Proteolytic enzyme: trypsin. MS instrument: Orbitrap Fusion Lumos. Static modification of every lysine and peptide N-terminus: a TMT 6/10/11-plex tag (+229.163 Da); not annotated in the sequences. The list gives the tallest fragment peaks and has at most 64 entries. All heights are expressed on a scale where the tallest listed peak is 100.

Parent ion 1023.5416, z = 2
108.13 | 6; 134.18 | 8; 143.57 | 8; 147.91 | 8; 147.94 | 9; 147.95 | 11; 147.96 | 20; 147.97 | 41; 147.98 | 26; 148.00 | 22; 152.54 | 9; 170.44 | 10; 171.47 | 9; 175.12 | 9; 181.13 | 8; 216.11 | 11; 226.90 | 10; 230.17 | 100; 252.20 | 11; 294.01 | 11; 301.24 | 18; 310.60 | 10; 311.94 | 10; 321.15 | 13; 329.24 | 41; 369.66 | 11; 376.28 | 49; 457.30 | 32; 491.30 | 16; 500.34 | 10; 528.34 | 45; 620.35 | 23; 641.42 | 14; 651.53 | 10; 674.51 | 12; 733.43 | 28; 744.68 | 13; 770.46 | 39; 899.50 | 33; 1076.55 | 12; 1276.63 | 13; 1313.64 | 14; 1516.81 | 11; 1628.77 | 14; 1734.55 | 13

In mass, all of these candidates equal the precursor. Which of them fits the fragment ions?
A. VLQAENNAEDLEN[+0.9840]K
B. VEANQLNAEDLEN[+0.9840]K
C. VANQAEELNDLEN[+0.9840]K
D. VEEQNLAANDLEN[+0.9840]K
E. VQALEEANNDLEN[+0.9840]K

Option E. Matched ions (b and y): 9 for A, 6 for B, 6 for C, 6 for D and 13 for E.

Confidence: confident
Labelled peaks:
230.17 → whole tag
301.24 → a1
329.24 → b1
376.28 → y1
457.30 → b2
491.30 → y2
500.34 → a3
528.34 → b3
620.35 → y3
641.42 → b4
733.43 → y4
770.46 → b5
899.50 → b6
1076.55 → y7
1276.63 → y9
1313.64 → b10